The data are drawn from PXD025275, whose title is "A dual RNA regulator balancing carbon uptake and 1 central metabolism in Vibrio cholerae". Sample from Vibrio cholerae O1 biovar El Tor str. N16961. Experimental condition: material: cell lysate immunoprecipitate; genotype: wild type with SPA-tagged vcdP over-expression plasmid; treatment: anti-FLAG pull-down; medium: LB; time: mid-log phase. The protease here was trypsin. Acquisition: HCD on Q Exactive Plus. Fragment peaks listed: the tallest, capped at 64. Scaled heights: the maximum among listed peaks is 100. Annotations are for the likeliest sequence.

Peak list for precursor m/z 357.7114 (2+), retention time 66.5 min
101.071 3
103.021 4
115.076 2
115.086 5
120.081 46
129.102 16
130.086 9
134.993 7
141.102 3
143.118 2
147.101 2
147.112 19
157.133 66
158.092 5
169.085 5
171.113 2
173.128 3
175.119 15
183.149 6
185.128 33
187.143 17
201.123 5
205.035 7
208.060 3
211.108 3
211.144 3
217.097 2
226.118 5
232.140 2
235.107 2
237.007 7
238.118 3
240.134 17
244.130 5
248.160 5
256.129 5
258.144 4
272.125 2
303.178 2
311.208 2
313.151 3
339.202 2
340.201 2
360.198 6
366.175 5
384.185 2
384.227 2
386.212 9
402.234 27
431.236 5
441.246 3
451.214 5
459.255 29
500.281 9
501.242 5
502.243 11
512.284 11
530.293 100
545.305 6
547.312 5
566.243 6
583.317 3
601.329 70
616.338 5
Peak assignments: 147.112 -> y1 | 248.160 -> y2 | 402.234 -> y4 | 459.255 -> y5 | 530.293 -> y6 | 601.329 -> y7 | 185.128 -> b2 | 129.102 -> y1-H2O | 130.086 -> y1-NH3 | 384.227 -> y4-H2O | 441.246 -> y5-H2O | 512.284 -> y6-H2O | 583.317 -> y7-H2O | 157.133 -> a2 | 226.118 -> internal AGP | 238.118 -> internal PGT-H2O | 256.129 -> internal PGT | 313.151 -> internal GPGT
Likeliest peptide: LAAGPGTK (99%)
Mods: none
Molecular formula: C31H55N9O10
Theoretical neutral mass: 713.4072 Da
Share of listed intensity explained: 60%
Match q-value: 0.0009
Protein: Ribosomal RNA small subunit methyltransferase A (rsmA, Q9KUS2)
Position in protein: 147-154
Order not fixed by the main ion series: P5-G6